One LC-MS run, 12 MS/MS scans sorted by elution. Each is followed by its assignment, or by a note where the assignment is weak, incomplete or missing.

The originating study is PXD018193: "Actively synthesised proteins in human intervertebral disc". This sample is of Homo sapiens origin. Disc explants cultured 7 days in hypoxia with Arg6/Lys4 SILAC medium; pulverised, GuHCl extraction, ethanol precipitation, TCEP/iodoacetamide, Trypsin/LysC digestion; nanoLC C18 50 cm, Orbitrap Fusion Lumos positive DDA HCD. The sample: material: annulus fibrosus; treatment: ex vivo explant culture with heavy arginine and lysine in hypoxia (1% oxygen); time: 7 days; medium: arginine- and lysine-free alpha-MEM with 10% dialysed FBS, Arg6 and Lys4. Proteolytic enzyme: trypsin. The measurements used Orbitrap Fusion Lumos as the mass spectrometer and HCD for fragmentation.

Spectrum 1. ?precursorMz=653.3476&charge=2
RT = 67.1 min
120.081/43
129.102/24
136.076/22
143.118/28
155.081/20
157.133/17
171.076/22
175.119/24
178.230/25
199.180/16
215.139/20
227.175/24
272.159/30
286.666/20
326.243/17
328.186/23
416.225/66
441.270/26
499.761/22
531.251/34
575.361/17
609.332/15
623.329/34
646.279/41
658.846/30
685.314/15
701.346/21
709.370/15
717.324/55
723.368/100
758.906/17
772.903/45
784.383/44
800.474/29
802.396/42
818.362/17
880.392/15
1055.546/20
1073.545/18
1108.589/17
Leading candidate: VPGTSTSATLTGLT
Posterior probability: 60%
Other contenders: something unlisted (prob. 40%)
What each peak is: 701.346 (b8) | 802.396 (b9) | 1073.545 (b12) | 215.139 (y2-H2O) | 272.159 (y3-H2O) | 784.383 (b9-H2O) | 1055.546 (b12-H2O)

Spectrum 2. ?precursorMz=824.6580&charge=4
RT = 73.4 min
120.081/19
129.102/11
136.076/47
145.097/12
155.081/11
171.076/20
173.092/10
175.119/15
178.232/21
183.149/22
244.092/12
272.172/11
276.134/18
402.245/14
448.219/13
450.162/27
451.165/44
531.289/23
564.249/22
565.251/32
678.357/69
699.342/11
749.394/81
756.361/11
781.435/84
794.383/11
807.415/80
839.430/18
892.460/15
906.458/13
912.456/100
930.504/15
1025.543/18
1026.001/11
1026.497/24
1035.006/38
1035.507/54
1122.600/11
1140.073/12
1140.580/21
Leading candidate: TAFQISMAKPRPNSAEE[Carbamidomethyl]SNGPIYAFENLR
Posterior probability: 10%
Other contenders: TAFQISM[Carbamidomethyl]AKPRPNSAEESNGPIYAFENLR (prob. 10%); TAFQISMAKPRPNSAE[Carbamidomethyl]ESNGPIYAFENLR (prob. 10%); something unlisted (prob. 70%)
What each peak is for the first candidate: 175.119 (y1) | 402.245 (y3) | 531.289 (y4) | 678.357 (y5) | 749.394 (y6) | 912.456 (y7) | 1025.543 (y8) | 1122.600 (y9) | 173.092 (b2) | 448.219 (b4) | 155.081 (b2-H2O) | 145.097 (a2) | 244.092 (EN internal) | 276.134 (FQ internal) | 120.081 (Imm-F) | 136.076 (Imm-Y)

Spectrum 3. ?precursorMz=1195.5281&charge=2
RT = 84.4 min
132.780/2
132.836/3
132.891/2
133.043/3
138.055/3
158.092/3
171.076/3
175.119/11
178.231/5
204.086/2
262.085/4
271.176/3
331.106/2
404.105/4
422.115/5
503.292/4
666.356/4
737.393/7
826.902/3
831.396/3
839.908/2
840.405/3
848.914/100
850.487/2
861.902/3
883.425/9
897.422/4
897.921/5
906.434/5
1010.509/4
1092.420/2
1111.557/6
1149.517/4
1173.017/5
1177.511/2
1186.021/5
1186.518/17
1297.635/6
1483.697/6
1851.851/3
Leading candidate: C[Carbamidomethyl]TC[Carbamidomethyl]VGN[Deamidated]GRGEWTC[Carbamidomethyl]IAYSQLR isolated at M+1
Posterior probability: 90%
Residues the ladder does not order: C1-T2, V4-G5, G7-R8, G9-E10, C13-I14, S17-L19
What each peak is: 175.119 (y1) | 503.292 (y4) | 666.356 (y5) | 737.393 (y6) | 1010.509 (y8) | 1111.557 (y9) | 1297.635 (y10) | 1483.697 (y12) | 848.914 (y14²⁺) | 906.434 (y15²⁺) | 262.085 (b2) | 422.115 (b3) | 1092.420 (b10) | 158.092 (y1-NH3) | 271.176 (y2-NH3) | 839.908 (y14-H2O²⁺) | 840.405 (y14-NH3²⁺) | 897.422 (y15-H2O²⁺) | 897.921 (y15-NH3²⁺) | 1851.851 (y16-NH3) | 404.105 (b3-H2O) | 133.043 (a1) | 1186.021 (prec-H2O²⁺) | 1186.518 (prec-NH3²⁺)

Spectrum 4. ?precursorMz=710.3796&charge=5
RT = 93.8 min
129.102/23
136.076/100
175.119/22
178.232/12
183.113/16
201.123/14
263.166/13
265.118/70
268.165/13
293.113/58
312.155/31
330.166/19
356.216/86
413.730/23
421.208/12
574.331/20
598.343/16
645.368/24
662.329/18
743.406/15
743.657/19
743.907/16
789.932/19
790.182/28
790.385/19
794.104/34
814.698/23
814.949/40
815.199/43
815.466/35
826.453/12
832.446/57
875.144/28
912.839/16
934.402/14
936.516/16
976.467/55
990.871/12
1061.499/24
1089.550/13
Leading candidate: YEVSVYALKDTLTSRPAQGVVTTLEN[Deamidated]VSPPRR
Posterior probability: 85%
Other contenders: something unlisted (prob. 15%)
Residues the ladder does not order: Y1-E2, V3-V5, T11-E25, V27-S28, P29-R31
What each peak is: 175.119 (y1) | 263.166 (y4²⁺) | 356.216 (y6²⁺) | 826.453 (y7) | 413.730 (y7²⁺) | 794.104 (y22³⁺) | 832.446 (y23³⁺) | 875.144 (y24³⁺) | 912.839 (y25³⁺) | 936.516 (y26³⁺) | 990.871 (y27³⁺) | 293.113 (b2) | 265.118 (a2) | 183.113 (VT-H2O internal) | 201.123 (VT internal) | 312.155 (DTL-H2O internal) | 330.166 (DTL internal) | 421.208 (SVYA internal) | 136.076 (Imm-Y)

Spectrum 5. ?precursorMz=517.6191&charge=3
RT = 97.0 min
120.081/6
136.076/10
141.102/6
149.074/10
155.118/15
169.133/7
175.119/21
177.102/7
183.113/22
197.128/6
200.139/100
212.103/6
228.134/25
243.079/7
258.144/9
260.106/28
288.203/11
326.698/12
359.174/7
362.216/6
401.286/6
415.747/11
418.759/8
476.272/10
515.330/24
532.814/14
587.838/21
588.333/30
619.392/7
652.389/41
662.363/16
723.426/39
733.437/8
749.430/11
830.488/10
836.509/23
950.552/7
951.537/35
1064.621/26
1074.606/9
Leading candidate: NLMQLN[Deamidated]LAHNILR
Posterior probability: 99%
Residues the ladder does not order: N1-L2
What each peak is: 175.119 (y1) | 288.203 (y2) | 401.286 (y3) | 515.330 (y4) | 652.389 (y5) | 326.698 (y5²⁺) | 723.426 (y6) | 362.216 (y6²⁺) | 836.509 (y7) | 418.759 (y7²⁺) | 951.537 (y8) | 476.272 (y8²⁺) | 1064.621 (y9) | 532.814 (y9²⁺) | 662.363 (y11²⁺) | 228.134 (b2) | 359.174 (b3) | 588.333 (y10-NH3²⁺) | 200.139 (a2) | 260.106 (MQ internal)

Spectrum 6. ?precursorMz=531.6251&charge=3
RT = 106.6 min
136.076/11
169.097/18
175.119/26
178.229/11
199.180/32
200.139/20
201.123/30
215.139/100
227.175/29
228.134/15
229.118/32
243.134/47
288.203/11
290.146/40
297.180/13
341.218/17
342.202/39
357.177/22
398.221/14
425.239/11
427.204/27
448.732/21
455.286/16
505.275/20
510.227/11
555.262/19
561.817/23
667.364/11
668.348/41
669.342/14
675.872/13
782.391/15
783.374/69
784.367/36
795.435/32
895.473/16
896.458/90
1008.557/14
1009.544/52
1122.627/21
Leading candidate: LEN[Deamidated]LLLLDLQHN[Deamidated]R
Posterior probability: 99%
Residues the ladder does not order: L1-E2, N3-L4
What each peak is: 175.119 (y1) | 290.146 (y2) | 427.204 (y3) | 555.262 (y4) | 668.348 (y5) | 783.374 (y6) | 896.458 (y7) | 448.732 (y7²⁺) | 1009.544 (y8) | 505.275 (y8²⁺) | 1122.627 (y9) | 561.817 (y9²⁺) | 675.872 (y11²⁺) | 243.134 (b2) | 667.364 (y11-NH3²⁺) | 215.139 (a2) | 199.180 (LL-CO internal) | 201.123 (N[Deamidated]L-CO internal) | 227.175 (LL internal) | 229.118 (N[Deamidated]L internal) | 342.202 (N[Deamidated]LL internal) | 357.177 (DLQ internal) | 455.286 (N[Deamidated]LLL internal)

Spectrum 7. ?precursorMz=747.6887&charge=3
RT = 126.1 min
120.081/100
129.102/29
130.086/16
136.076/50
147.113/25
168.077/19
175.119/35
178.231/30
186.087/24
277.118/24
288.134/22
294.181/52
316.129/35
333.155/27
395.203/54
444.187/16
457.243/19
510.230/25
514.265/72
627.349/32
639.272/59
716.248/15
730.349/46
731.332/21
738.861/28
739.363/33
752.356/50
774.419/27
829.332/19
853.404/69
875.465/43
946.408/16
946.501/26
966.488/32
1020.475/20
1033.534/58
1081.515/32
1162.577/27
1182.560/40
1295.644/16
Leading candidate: [Carbamidomethyl]-GGSDSDASLVITDLTLEDYGR
Posterior probability: 45%
Other contenders: GGSD[Carbamidomethyl]SDASLVITDLTLEDYGR (prob. 15%); GGSDSD[Carbamidomethyl]ASLVITDLTLEDYGR (prob. 15%); something unlisted (prob. 25%)
What each peak is for the first candidate: 175.119 (y1) | 395.203 (y3) | 510.230 (y4) | 639.272 (y5) | 752.356 (y6) | 853.404 (y7) | 966.488 (y8) | 1081.515 (y9) | 1182.560 (y10) | 1295.644 (y11) | 946.408 (b10) | 716.248 (b8-H2O) | 829.332 (b9-H2O) | 136.076 (Imm-Y)

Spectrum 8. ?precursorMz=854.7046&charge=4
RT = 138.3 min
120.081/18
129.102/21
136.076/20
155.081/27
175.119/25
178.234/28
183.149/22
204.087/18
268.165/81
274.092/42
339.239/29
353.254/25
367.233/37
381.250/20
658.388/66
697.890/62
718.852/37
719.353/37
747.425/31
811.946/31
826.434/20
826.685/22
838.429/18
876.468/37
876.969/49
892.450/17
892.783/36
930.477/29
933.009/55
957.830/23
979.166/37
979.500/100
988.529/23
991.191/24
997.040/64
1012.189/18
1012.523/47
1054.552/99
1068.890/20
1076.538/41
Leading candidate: no peptide assigned

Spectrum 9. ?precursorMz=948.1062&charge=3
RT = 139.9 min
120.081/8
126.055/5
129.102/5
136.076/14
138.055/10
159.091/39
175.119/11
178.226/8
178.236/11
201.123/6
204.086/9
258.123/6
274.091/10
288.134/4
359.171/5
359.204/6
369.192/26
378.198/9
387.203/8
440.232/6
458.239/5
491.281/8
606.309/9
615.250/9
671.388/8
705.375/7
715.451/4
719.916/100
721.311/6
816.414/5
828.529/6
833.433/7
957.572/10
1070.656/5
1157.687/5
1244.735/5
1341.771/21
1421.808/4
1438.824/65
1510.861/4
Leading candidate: QGN[Deamidated]FNAWVAGSYGNDQWLQVDLGSSK
Posterior probability: 15%
Other contenders: QGNFN[Deamidated]AWVAGSYGNDQWLQVDLGSSK (prob. 15%); QGNFNAWVAGSYGN[Deamidated]DQWLQVDLGSSK (prob. 10%); QGNFNAWVAGSYGNDQ[Deamidated]WLQVDLGSSK (prob. 10%); something unlisted (prob. 50%)
What each peak is for the first candidate: 378.198 (y4) | 491.281 (y5) | 606.309 (y6) | 705.375 (y7) | 833.433 (y8) | 129.102 (y1-H2O) | 816.414 (y8-NH3) | 615.250 (b6-H2O) | 120.081 (Imm-F) | 136.076 (Imm-Y) | 159.091 (Imm-W)

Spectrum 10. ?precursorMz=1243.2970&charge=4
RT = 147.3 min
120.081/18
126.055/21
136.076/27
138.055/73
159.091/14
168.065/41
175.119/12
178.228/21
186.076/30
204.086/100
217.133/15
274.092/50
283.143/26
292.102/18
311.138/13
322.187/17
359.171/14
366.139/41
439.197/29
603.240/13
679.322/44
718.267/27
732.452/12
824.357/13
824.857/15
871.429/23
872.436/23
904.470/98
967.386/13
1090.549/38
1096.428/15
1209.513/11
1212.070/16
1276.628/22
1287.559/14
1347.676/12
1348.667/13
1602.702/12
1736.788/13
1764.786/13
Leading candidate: FYQIEGDRYDYNTVPFNEDDPM[Oxidation]SWTEDYLAWWPKPMEFR isolated at M+3
Posterior probability: 35%
Other contenders: FYQIEGDRYDYNTVP[Oxidation]FNEDDPMSWTEDYLAWWPKPMEFR isolated at M+3 (prob. 15%); FYQIEGDRYDYNTVPFNEDDP[Oxidation]MSWTEDYLAWWPKPMEFR isolated at M+3 (prob. 15%); FYQIEGDRYDYNTVPFN[Deamidated]EDDPM[Oxidation]SWTEDYLAWWPKPMEFR isolated at M+2 (prob. 15%); something unlisted (prob. 20%)
What each peak is for the first candidate: 175.119 (y1) | 322.187 (y2) | 679.322 (y5) | 904.470 (y7) | 1090.549 (y8) | 1276.628 (y9) | 1347.676 (y10) | 311.138 (b2) | 439.197 (b3) | 1287.559 (b10) | 1764.786 (b14) | 824.357 (b13-H2O²⁺) | 283.143 (a2) | 1736.788 (a14) | 359.171 (PFN internal) | 603.240 (PFNED internal) | 718.267 (PFNEDD internal) | 120.081 (Imm-F) | 136.076 (Imm-Y) | 159.091 (Imm-W) | 824.857 (b13-H2O²⁺+i)

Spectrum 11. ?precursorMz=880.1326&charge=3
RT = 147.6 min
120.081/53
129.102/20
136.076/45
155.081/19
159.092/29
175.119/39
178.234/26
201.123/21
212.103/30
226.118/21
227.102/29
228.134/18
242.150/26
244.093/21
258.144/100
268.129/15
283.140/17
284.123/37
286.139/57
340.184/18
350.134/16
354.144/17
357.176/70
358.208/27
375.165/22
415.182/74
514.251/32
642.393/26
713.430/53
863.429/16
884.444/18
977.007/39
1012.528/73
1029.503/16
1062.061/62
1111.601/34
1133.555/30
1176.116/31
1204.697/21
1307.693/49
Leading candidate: LQDIPYNIFNLPNIVELSVGHN[Deamidated]K
Posterior probability: 50%
Other contenders: something unlisted (prob. 50%)
What each peak is: 884.444 (y8) | 1307.693 (y12) | 242.150 (b2) | 357.176 (b3) | 129.102 (y1-H2O) | 120.081 (Imm-F) | 136.076 (Imm-Y)

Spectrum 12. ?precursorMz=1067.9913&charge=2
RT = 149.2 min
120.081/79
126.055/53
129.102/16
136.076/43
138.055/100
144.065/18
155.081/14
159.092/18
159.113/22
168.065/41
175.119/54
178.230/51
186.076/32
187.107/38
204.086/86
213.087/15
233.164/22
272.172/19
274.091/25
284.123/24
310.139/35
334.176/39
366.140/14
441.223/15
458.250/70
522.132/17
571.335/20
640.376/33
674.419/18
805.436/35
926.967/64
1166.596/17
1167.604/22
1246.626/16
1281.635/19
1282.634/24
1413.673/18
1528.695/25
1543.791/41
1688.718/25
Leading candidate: SVFLC[Carbamidomethyl]DMDVFDAYLPWR isolated at M+1
Posterior probability: 99%
Residues the ladder does not order: S1-V2, L4-M7, V9-D11, A12-Y13, P15-W16
What each peak is: 175.119 (y1) | 458.250 (y3) | 571.335 (y4) | 805.436 (y6) | 1166.596 (y9) | 1281.635 (y10) | 187.107 (b2) | 334.176 (b3) | 441.223 (y3-NH3) | 159.113 (a2) | 522.132 (C[Carbamidomethyl]DMD internal) | 120.081 (Imm-F) | 136.076 (Imm-Y) | 159.092 (Imm-W) | 1167.604 (y9+i) | 1282.634 (y10+i)